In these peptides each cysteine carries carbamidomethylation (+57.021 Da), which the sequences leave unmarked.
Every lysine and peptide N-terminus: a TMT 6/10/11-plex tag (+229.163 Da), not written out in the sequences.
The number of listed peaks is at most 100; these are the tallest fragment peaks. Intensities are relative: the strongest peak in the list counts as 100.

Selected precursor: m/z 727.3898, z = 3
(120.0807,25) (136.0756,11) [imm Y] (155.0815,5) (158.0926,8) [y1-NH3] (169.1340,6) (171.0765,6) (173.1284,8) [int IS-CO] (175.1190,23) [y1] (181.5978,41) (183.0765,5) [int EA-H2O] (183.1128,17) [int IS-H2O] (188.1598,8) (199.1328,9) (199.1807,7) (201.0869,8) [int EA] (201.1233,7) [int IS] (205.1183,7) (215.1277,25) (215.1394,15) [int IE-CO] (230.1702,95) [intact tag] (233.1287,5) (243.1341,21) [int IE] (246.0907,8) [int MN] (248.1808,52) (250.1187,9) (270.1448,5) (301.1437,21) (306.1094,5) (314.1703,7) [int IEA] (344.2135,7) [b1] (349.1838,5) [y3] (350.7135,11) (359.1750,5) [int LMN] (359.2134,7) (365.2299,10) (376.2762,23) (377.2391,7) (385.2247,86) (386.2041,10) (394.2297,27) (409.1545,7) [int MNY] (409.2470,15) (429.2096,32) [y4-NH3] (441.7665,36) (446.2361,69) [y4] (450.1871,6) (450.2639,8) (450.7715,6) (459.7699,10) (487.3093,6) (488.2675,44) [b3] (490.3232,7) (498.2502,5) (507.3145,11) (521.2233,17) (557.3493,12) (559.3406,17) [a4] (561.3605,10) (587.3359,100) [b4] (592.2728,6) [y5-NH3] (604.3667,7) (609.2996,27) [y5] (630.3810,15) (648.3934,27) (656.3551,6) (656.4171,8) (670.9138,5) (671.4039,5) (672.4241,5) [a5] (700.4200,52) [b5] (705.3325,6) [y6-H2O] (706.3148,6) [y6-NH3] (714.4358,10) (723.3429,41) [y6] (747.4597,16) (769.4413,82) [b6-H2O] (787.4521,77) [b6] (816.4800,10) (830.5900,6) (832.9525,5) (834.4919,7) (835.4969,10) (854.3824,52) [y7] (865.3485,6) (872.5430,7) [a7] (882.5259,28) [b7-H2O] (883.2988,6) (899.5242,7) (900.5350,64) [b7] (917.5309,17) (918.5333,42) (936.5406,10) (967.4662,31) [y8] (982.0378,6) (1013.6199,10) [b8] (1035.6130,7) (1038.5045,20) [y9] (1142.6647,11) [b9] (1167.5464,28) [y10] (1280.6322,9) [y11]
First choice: NSGVISLIEALMNYPSSR (confidence 99%)
Modifications: only the fixed ones
Theoretical neutral mass: 2179.1510 Da
Precursor error: -1.6 ppm
Matched intensity: 57%
Backbone bonds with an ion: 15 of 17
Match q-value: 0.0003
Protein: G-protein coupled receptor-associated sorting protein 1 (Gprasp1, Q920R4)
Position in protein: 1143-1160
Taxon: Rattus norvegicus
Residues the ladder does not order: S2-G3

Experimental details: Sample origin: Rattus norvegicus. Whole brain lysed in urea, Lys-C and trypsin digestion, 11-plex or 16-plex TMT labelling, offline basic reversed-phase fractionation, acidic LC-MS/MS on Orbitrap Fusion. Sample details: material: whole brain. Proteolytic enzyme: trypsin. How were the spectra acquired? On Orbitrap Fusion, using HCD.